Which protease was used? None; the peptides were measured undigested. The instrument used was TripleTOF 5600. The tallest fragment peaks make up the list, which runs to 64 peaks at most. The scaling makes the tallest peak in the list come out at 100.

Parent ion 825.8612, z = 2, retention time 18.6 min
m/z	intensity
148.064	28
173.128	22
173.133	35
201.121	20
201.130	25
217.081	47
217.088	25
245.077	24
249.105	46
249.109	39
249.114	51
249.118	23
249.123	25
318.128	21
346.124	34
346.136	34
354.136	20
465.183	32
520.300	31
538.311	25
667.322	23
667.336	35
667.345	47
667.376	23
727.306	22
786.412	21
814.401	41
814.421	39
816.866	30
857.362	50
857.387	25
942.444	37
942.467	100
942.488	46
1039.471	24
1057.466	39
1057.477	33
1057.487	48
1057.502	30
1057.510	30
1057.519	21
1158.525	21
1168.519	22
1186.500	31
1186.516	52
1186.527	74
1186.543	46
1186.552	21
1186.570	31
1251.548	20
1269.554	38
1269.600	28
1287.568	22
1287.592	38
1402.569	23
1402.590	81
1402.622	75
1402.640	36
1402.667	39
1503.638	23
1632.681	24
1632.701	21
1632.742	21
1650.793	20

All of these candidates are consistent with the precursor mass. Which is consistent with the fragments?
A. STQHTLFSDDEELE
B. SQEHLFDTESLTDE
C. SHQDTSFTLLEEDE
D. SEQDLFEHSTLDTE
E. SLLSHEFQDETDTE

E, peptide SLLSHEFQDETDTE. Count of matched b and y ions: 1 for A, 3 for B, 1 for C, 5 for D and 11 for E.

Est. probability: 0.99
Explained peaks: a_2 (173.128), b_2 (201.121), y_2 (249.109), internal TDT (318.128), y_3-18 (346.124), y_4 (465.183), b_6 (667.345), a_7 (786.412), b_7 (814.401), precursor-18^2 (816.866), b_8 (942.467), b_9-18 (1039.471), b_9 (1057.502), b_10-18 (1168.519), b_10 (1186.543), b_11-18 (1269.554), b_11 (1287.592), b_12 (1402.622), b_13 (1503.638)